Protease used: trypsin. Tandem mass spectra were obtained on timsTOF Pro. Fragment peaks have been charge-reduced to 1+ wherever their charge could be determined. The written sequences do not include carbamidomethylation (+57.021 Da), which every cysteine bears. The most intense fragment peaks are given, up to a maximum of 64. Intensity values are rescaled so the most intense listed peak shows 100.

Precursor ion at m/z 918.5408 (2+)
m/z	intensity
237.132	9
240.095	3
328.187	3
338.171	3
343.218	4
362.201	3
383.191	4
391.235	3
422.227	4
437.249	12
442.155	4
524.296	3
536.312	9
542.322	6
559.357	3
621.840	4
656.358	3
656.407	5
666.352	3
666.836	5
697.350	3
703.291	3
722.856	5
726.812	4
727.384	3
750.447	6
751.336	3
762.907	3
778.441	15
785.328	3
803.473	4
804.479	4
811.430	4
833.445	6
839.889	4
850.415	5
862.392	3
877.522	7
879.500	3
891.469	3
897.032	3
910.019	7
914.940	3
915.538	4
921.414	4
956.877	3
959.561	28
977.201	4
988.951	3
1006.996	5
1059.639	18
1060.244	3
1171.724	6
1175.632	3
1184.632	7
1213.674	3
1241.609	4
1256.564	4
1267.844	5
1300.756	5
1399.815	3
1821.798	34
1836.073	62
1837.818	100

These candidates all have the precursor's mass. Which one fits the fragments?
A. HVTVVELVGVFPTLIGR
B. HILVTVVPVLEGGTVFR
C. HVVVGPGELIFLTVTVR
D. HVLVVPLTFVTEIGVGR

A (HVTVVELVGVFPTLIGR). How many b and y ions does each candidate match? 12 for A, 0 for B, 1 for C and 1 for D.

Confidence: 0.99
Fragment annotation: b2 at 237.132, internal-VVE at 328.187, b4 at 437.249, b5 at 536.312, y5-NH3 at 542.322, y5 at 559.357, y6 at 656.407, a7 at 750.447, b7 at 778.441, y7 at 803.473, b8 at 877.522, precursor-NH3 2+ at 910.019, y9 at 959.561, y11 at 1171.724, y12 at 1300.756, y13 at 1399.815, precursor at 1836.073